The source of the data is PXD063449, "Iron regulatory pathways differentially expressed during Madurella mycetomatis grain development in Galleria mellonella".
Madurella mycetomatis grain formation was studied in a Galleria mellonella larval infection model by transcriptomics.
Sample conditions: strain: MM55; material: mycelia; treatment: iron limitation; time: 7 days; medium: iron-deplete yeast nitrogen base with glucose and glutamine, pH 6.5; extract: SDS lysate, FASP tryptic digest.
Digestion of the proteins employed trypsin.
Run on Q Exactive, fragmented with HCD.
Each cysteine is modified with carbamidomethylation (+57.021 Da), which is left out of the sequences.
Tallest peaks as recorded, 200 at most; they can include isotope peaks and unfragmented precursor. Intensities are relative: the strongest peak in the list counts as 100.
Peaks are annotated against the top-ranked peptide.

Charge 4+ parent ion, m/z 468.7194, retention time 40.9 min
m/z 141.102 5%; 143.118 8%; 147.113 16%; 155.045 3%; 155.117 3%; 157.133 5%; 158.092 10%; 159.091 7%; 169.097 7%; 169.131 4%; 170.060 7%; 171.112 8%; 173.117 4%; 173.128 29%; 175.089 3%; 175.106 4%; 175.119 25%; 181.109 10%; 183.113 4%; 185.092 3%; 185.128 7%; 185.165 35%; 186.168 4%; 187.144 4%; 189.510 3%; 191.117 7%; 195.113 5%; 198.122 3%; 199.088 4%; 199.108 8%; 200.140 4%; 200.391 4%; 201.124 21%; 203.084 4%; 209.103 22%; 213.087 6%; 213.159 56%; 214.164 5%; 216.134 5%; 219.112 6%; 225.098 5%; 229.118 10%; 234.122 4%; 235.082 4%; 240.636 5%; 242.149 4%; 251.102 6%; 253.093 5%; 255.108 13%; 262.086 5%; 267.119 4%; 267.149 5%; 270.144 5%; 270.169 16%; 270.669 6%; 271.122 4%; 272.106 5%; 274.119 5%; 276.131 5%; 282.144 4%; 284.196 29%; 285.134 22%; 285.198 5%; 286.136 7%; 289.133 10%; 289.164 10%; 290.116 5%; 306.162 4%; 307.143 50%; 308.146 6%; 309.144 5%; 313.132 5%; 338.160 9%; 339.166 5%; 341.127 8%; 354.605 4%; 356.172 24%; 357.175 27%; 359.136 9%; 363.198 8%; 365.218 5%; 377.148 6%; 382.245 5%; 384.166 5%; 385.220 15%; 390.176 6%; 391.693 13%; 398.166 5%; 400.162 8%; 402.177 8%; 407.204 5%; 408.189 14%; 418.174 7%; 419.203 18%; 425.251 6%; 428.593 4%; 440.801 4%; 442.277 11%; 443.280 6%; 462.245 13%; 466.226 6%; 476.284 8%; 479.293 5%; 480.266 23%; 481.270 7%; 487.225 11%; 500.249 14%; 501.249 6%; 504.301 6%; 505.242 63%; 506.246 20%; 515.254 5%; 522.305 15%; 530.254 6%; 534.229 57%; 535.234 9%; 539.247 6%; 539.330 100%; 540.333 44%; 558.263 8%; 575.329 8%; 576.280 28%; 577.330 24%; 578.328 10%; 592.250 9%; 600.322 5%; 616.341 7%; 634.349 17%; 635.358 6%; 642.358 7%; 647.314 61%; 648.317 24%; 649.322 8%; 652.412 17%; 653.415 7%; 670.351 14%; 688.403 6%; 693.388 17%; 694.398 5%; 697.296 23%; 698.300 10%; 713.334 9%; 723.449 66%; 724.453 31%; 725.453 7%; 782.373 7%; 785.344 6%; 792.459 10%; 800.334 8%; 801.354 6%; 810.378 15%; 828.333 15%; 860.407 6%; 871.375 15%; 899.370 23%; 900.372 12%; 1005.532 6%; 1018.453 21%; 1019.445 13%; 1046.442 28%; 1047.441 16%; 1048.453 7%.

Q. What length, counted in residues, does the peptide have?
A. 15 residues in total.

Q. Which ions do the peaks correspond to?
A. 147.113 (y1 +K); 307.143 (y2 +C); 408.189 (y3 +T); 505.242 (y4 +P); 576.280 (y5 +A); 713.334 (y6 +H); 357.175 (y6^2); 860.407 (y7 +F); 466.226 (y8^2 +A); 229.118 (b2 +LD); 385.220 (b3 +R); 647.314 (b5 +FD); 810.378 (b6 +Y); 289.133 (y2-H2O); 290.116 (y2-NH3); 390.176 (y3-H2O); 871.375 (y14-NH3^2); 201.124 (a2); 270.144 (APT internal); 341.127 (PTC-H2O internal); 356.172 (AFH internal); 359.136 (PTC internal); 407.204 (HAPT internal); 419.203 (DRF internal); 534.229 (DRFD internal); 308.146 (y2 M+1); 506.246 (y4 M+1); 535.234 (DRFD internal M+1); 648.317 (b5 M+1); 649.322 (b5 M+2)

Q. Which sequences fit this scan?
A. LDRFDYMAFHAPTCK [0.99]

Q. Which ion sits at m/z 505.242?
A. The peak at m/z 505.242 belongs to y4, i.e. the last 4 residues (PTCK), charge 1+.

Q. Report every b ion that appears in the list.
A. b2, b3, b5 and b6.

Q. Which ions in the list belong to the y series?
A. y1, y2, y3, y4, y5, y6, y7 and y8.

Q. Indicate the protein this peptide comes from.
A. Hydroxymethylglutaryl-CoA synthase (MMYC01_206397, A0A175W068), residues 256 to 270.